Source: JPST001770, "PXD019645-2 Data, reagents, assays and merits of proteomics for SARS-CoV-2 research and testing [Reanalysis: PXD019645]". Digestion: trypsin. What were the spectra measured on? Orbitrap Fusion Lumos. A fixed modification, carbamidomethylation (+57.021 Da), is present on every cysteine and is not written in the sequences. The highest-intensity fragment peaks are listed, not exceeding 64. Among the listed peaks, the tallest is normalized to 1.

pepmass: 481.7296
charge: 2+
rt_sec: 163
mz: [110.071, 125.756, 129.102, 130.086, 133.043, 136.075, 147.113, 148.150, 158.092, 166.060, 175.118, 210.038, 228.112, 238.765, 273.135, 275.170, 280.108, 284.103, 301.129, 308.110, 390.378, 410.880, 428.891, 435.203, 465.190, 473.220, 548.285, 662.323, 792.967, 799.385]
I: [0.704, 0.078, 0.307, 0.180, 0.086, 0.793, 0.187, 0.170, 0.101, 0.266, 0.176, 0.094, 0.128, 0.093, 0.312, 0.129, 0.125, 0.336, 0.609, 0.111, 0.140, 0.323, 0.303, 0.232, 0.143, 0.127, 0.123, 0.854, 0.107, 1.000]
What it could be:
1. YHNLCQK (99%)
Molecular formula: C41H63N13O12S
Calculated monoisotopic mass: 961.4440 Da
Precursor mass error: +0.7 ppm
Matched intensity: 68%
Cleavages seen: 6 of 6
Neutral mass: 961.445 Da
Fragment matches: imm H at 110.07, y1-H2O+ at 129.10, y1-NH3+ at 130.09, imm C(cam) at 133.04, imm Y at 136.08, y1+ at 147.11, a2+ at 273.14, y2+ at 275.17, b2+ at 301.13, y3+ at 435.20, p-NH3++ at 473.22, y4+ at 548.29, y5+ at 662.32, y6+ at 799.39